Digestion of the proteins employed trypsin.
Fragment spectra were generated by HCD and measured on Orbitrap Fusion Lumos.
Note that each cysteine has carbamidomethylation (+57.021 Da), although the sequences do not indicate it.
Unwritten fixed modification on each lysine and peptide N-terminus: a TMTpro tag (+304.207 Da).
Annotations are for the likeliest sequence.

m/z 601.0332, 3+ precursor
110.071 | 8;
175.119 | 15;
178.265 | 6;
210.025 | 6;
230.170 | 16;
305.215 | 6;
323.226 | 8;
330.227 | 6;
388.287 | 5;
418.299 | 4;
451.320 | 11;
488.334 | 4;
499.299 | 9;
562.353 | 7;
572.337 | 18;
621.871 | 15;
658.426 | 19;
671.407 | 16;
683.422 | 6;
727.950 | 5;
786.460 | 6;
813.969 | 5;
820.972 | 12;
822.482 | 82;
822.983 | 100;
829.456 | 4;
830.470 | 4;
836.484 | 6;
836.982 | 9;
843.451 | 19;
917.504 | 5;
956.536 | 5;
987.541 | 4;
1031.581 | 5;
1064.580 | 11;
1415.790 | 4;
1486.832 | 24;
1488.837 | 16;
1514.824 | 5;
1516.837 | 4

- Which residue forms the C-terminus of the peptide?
  R, that is, arginine.

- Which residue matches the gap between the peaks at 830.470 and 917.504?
  The observed gap, 87.034, agrees with the residue mass of serine (S), 87.032.

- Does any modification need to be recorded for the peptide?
  The answer is no.

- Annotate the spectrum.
  - y1 +R, 175.12
- y6, 658.43
- y8 +GD, 830.47
- y9 +S, 917.50
- y10 +F, 1064.58
- b5++, 572.34
- b6++ +V, 621.87
- b7++ +V, 671.41
- b8++ +L, 727.95
- whole tag, 305.22

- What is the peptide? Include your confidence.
  KFSGDVVLTAR, probability 99%

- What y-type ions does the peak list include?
  y1, y6, y8, y9 and y10.

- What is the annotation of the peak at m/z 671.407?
  m/z 671.407 is labelled b7++, which refers to the first 7 residues (KFSGDVV), charge 2+.

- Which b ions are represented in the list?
  b5, b6, b7 and b8.